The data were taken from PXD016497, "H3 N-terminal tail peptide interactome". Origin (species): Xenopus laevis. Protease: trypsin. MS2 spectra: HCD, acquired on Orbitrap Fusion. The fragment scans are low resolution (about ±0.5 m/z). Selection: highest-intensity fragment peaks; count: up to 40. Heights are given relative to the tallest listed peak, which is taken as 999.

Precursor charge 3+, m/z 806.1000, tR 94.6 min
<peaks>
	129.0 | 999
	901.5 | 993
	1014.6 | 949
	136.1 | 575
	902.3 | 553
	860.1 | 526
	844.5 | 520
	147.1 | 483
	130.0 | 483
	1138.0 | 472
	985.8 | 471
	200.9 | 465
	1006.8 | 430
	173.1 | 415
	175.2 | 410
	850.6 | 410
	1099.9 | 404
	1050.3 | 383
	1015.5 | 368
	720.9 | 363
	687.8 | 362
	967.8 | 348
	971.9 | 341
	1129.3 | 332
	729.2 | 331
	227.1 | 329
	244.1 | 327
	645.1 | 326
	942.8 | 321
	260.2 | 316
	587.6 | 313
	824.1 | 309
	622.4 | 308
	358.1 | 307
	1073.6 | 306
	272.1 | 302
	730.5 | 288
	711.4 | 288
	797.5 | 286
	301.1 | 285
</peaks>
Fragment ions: 901.5 is y8+, 1014.6 is y9+, 902.3 is y8+ 13C, 147.1 is y1+, 1050.3 is y19++, 1015.5 is y9+ 13C, 645.1 is b12++, 260.2 is y2+, 711.4 is y6-H2O+, 301.1 is b3-NH3+
Possible peptides: {"TTDKAVDLSKDDLLGDLLQDLK": 0.90}
Modified residues: none; Molecular formula: C104H178N26O39; Monoisotopic mass: 2415.2744 Da; Explained intensity: 29%; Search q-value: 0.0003; Measured neutral mass: 2415.278 Da; Order not fixed by the main ion series: T1-D3, K4-D12, G15-D20